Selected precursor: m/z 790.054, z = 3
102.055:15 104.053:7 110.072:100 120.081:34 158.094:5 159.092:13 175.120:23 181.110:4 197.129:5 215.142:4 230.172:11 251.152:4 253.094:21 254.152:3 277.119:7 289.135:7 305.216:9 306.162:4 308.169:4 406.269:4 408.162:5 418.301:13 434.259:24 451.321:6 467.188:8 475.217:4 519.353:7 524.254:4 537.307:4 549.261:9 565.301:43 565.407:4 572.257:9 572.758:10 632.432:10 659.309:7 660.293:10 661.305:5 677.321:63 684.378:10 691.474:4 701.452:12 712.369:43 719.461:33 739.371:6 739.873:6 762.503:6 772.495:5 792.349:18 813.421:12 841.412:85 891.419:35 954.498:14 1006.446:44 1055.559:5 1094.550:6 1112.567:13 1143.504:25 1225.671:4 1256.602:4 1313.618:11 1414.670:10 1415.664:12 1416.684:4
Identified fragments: 175.12 y1 | 306.16 y2 | 549.26 y4 | 677.32 y5 | 792.35 y6 | 891.42 y7 | 1006.45 y8 | 1143.50 y9 | 572.26 y9++ | 1256.60 y10 | 1313.62 y11 | 1414.67 y12 | 434.26 b1 | 565.30 b2 | 712.37 b3 | 841.41 b4 | 954.50 b5 | 1112.57 b7 | 739.37 b10++ | 158.09 y1-NH3 | 289.14 y2-NH3 | 475.22 y3-NH3 | 660.29 y5-NH3 | 1094.55 b7-H2O | 406.27 a1 | 537.31 a2 | 684.38 a3 | 813.42 a4 | 197.13 internal-IT-H2O | 215.14 internal-IT | 251.15 internal-LH | 253.09 internal-HD | 277.12 internal-FE | 408.16 internal-MFE | 467.19 internal-HDVD | 102.06 Imm-E | 104.05 Imm-M | 110.07 Imm-H | 120.08 Imm-F | 159.09 Imm-W | 305.22 whole tag | 572.76 y9++ M+1 | 739.87 b10++ M+1 | 1415.66 y12 M+1
Putative IDs:
#1 [TMTpro]-EMFEITGLHDVDQGWMR 99%
Mods: a TMTpro tag on the N-terminus
Chemical formula: C98[13C]7H159N25[15N]2O31S2
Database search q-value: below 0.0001
Protein's organism: Mus musculus
Neutral mass: 2367.140 Da
Order not fixed by the main ion series: G14-W15

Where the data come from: Derived from Mus musculus. Recorded for this sample: material: medial prefrontal cortex. Digestion enzyme: trypsin. Which instrument? Orbitrap Fusion Lumos.